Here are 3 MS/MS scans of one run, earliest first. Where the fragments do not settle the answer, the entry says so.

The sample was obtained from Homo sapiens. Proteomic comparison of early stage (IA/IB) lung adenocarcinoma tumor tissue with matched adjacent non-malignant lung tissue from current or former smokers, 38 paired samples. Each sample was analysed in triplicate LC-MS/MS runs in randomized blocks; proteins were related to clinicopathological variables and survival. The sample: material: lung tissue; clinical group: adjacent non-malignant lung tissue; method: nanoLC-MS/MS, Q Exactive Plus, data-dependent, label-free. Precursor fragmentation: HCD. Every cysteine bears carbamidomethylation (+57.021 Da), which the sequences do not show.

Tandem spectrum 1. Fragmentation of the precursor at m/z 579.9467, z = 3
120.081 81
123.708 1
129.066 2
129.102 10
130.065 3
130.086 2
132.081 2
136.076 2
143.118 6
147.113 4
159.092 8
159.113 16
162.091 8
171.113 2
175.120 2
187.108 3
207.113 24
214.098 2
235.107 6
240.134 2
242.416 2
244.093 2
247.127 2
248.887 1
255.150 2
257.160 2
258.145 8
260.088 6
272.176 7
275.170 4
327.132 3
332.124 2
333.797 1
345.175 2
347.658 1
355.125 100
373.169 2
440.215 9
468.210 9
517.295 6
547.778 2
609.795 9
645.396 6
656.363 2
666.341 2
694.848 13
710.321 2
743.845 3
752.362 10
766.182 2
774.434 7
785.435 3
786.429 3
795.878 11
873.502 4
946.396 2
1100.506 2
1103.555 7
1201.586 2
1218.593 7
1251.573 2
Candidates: {"FSDGLDDDVEKLEQK": "99%"}
Modifications: none | Calculated monoisotopic mass: 1736.8105 Da | Order not shown by the fragments: L12-E13
Annotated peaks:
120.081 81 imm(F)
123.708 1 unknown
129.066 2 unknown
129.102 10 y1-H2O
130.065 3 unknown
130.086 2 y1-NH3
132.081 2 unknown
136.076 2 unknown
143.118 6 int(GL-CO)
147.113 4 y1
159.092 8 unknown
159.113 16 unknown
162.091 8 unknown
171.113 2 int(GL)
175.120 2 unknown
187.108 3 unknown
207.113 24 a2
214.098 2 unknown
235.107 6 b2
240.134 2 unknown
242.416 2 unknown
244.093 2 unknown
247.127 2 unknown
248.887 1 unknown
255.150 2 unknown
257.160 2 y2-H2O
258.145 8 y2-NH3
260.088 6 int(SDG)
272.176 7 unknown
275.170 4 y2
327.132 3 unknown
332.124 2 b3-H2O
333.797 1 unknown
345.175 2 unknown
347.658 1 unknown
355.125 100 unknown
373.169 2 int(SDGL)
440.215 9 unknown
468.210 9 unknown
517.295 6 y4
547.778 2 unknown
609.795 9 y10++
645.396 6 y5
656.363 2 unknown
666.341 2 y11++
694.848 13 y12++
710.321 2 unknown
743.845 3 y13-NH3++
752.362 10 y13++
766.182 2 unknown
774.434 7 y6
785.435 3 unknown
786.429 3 unknown
795.878 11 y14++
873.502 4 y7
946.396 2 unknown
1100.506 2 unknown
1103.555 7 y9
1201.586 2 unknown
1218.593 7 y10
1251.573 2 unknown

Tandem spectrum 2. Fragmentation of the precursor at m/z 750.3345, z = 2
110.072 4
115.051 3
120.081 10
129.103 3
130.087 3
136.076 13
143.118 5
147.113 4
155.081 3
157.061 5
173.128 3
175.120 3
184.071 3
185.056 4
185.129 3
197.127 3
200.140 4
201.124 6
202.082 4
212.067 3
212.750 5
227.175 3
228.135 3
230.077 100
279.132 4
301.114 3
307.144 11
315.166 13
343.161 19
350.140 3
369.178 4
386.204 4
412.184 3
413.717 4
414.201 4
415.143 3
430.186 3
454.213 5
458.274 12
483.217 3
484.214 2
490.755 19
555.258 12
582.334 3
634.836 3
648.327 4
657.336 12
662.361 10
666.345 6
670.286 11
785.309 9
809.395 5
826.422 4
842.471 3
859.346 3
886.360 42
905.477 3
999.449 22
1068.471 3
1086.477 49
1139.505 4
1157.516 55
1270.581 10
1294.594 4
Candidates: {"NN[Deamidated]IASITDDTFCK": "60%", "N[Deamidated]NIASITDDTFCK": "35%"}
Annotated peaks (top candidate):
110.072 4 unknown
115.051 3 unknown
120.081 10 imm(F)
129.103 3 y1-H2O
130.087 3 y1-NH3
136.076 13 unknown
143.118 5 unknown
147.113 4 y1
155.081 3 unknown
157.061 5 unknown
173.128 3 int(SI-CO)
175.120 3 unknown
184.071 3 unknown
185.056 4 unknown
185.129 3 int(IA)
197.127 3 unknown
200.140 4 unknown
201.124 6 int(SI)
202.082 4 a2
212.067 3 b2-H2O
212.750 5 unknown
227.175 3 unknown
228.135 3 unknown
230.077 100 b2
279.132 4 unknown
301.114 3 unknown
307.144 11 y2
315.166 13 a3
343.161 19 b3
350.140 3 unknown
369.178 4 unknown
386.204 4 a4
412.184 3 unknown
413.717 4 unknown
414.201 4 b4
415.143 3 unknown
430.186 3 unknown
454.213 5 y3
458.274 12 unknown
483.217 3 b5-H2O
484.214 2 unknown
490.755 19 unknown
555.258 12 y4
582.334 3 unknown
634.836 3 unknown
648.327 4 unknown
657.336 12 unknown
662.361 10 unknown
666.345 6 unknown
670.286 11 y5
785.309 9 y6
809.395 5 unknown
826.422 4 unknown
842.471 3 unknown
859.346 3 unknown
886.360 42 y7
905.477 3 unknown
999.449 22 y8
1068.471 3 y9-H2O
1086.477 49 y9
1139.505 4 y10-H2O
1157.516 55 y10
1270.581 10 unknown
1294.594 4 unknown

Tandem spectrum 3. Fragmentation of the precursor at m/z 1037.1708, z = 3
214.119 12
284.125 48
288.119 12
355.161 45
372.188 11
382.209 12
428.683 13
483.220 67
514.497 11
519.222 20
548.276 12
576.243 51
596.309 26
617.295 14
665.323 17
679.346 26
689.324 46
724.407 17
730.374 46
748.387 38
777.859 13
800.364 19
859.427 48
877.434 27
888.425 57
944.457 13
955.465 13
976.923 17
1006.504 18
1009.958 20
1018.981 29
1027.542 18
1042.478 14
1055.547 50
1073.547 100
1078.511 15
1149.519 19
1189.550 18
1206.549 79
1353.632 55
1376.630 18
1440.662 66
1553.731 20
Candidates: {"LTGEFTVEPVPEGAQLSFGNFAQLGHESF at M+1": "90%"}
Modifications: none | Calculated monoisotopic mass: 3107.4876 Da | Order not shown by the fragments: L1-F5, T6-V7, P9-V10, P11-Q15, N20-F21, A22-Q23, H26-F29
Annotated peaks:
214.119 12 unknown
284.125 48 int(PEG)
288.119 12 int(TGE)
355.161 45 int(PEGA)
372.188 11 unknown
382.209 12 unknown
428.683 13 unknown
483.220 67 int(PEGAQ)
514.497 11 unknown
519.222 20 y4
548.276 12 b5
576.243 51 y5
596.309 26 int(PEGAQL)
617.295 14 unknown
665.323 17 unknown
679.346 26 unknown
689.324 46 y6
724.407 17 unknown
730.374 46 b7-H2O
748.387 38 b7
777.859 13 unknown
800.364 19 y7-NH3
859.427 48 b8-H2O
877.434 27 b8
888.425 57 y8
944.457 13 unknown
955.465 13 unknown
976.923 17 unknown
1006.504 18 unknown
1009.958 20 y19-NH3++
1018.981 29 unknown
1027.542 18 unknown
1042.478 14 unknown
1055.547 50 b10-H2O
1073.547 100 b10
1078.511 15 unknown
1149.519 19 y10
1189.550 18 y11-NH3
1206.549 79 y11
1353.632 55 y12
1376.630 18 unknown
1440.662 66 y13
1553.731 20 y14